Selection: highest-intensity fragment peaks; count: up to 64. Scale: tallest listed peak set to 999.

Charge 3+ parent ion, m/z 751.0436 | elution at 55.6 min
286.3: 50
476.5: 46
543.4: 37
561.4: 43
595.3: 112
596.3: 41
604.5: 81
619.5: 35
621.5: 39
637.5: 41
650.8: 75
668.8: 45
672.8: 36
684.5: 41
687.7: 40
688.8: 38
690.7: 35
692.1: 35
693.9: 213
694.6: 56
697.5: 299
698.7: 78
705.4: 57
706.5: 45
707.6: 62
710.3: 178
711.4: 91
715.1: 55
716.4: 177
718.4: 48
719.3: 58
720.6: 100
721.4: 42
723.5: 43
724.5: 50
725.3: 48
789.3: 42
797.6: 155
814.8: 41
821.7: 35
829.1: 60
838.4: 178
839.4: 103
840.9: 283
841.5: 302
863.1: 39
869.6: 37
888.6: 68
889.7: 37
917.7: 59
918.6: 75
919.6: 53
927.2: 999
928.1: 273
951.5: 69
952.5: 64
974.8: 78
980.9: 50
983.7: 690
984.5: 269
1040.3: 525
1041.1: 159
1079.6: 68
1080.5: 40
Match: TALLD[+57.0215]SLSGEKGALQDYQER
Estimated confidence: fair
Assignments: {"595.3": "y4", "710.3": "y5 +D", "838.4": "y6 +Q", "951.5": "y7 +L", "1079.6": "y9 +GA", "604.5": "y10^2+ +K", "697.5": "y12^2+ +GE", "797.6": "y14^2+ +LS", "840.9": "y15^2+ +S", "927.2": "y16^2+ +D[+57.0215]", "983.7": "y17^2+ +L", "1040.3": "y18^2+ +L", "693.9": "y18^3+", "707.6": "b14^2+", "829.1": "b16^2+ +QD", "596.3": "y4 13C", "711.4": "y5 13C", "839.4": "y6 13C", "1080.5": "y9 13C"}

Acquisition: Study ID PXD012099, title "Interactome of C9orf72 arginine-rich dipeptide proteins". The origin of the sample is Drosophila melanogaster. The sample: material: brain (adult neurons); genotype: elavGS-driven polyPR (90-100 repeats) with GSTAP tag; treatment: bait: polyPR; extract: tandem affinity purification (GSTAP). Proteins were cut into peptides with trypsin. Mass spectrometer: LTQ Orbitrap Velos. Fragmentation method: CID. The fragment scans are low resolution (about ±0.5 m/z).